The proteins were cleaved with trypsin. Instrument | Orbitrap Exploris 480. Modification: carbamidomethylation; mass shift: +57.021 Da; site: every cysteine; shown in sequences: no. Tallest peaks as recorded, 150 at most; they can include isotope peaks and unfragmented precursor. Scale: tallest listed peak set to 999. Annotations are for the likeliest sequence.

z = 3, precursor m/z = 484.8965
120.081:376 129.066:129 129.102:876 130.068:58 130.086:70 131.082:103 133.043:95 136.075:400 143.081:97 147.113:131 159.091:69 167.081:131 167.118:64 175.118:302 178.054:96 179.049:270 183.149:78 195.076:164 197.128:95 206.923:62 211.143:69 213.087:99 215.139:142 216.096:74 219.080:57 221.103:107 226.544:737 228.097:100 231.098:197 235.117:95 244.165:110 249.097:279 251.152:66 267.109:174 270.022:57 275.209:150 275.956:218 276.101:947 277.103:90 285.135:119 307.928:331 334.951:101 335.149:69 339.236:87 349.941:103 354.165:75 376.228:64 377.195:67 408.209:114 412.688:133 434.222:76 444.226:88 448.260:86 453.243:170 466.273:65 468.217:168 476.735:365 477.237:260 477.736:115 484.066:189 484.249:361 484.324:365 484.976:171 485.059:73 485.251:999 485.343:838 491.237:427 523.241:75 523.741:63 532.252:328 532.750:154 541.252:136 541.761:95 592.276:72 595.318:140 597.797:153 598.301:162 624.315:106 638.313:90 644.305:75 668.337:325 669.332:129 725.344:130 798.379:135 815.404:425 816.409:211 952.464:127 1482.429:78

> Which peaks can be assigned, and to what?
147.11: y1, 466.27: y3, 668.34: y5, 815.40: y6, 408.21: y6^2+, 952.46: y7, 476.74: y7^2+, 541.25: y8^2+, 597.80: y9^2+, 129.10: y1-18, 130.09: y1-17, 798.38: y6-17, 468.22: y7-17^2+, 532.25: y8-18^2+, 354.17: b3-18, 231.10: a2, 120.08: F immonium, 136.08: Y immonium, 477.24: y7^2+ isotope, 477.74: y7^2+ 2nd isotope, 532.75: y8-18^2+ isotope, 598.30: y9^2+ isotope, 816.41: y6 isotope

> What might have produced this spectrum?
EEIEHFSDRYK (prob. 0.99)

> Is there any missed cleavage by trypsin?
Yes, 1; the enzyme did not cut after R9.

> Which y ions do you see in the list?
y1, y3, y5, y6, y7, y8 and y9.

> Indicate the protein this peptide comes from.
M18 family aminopeptidase (Ferpe_0782, H9UBK6), residues 14 to 24.